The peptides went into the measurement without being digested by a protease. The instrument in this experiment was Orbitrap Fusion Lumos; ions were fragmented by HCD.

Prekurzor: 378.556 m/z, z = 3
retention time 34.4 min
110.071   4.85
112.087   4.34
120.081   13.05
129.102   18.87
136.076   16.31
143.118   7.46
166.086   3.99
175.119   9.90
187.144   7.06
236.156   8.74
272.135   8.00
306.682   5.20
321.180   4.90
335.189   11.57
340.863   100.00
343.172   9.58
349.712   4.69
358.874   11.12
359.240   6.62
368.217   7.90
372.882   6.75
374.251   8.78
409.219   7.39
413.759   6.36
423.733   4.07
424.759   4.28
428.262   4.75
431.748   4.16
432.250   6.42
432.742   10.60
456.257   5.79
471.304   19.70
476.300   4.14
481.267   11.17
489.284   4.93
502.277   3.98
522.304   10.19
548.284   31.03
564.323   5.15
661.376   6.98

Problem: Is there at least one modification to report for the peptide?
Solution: None.

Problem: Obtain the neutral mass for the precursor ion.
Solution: 1132.646 Da [(m/z − 1.00728) × 3].

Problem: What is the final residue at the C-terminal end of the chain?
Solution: Leucine or isoleucine (L/I).

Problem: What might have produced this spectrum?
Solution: REGIRYARI
How sure: 0.99
Not ruled out: none in contention

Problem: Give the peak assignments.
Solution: imm. Y at 136.076, y4 at 522.304, b3 at 343.172, y5-17 at 661.376, precursor-17(3+) at 372.882, y3 at 359.240, b4 at 456.257, b5(2+) at 306.682, y8(2+) at 489.284, a4 at 428.262, imm. R-17 at 112.087, y7(2+) at 424.759, b7(2+) at 423.733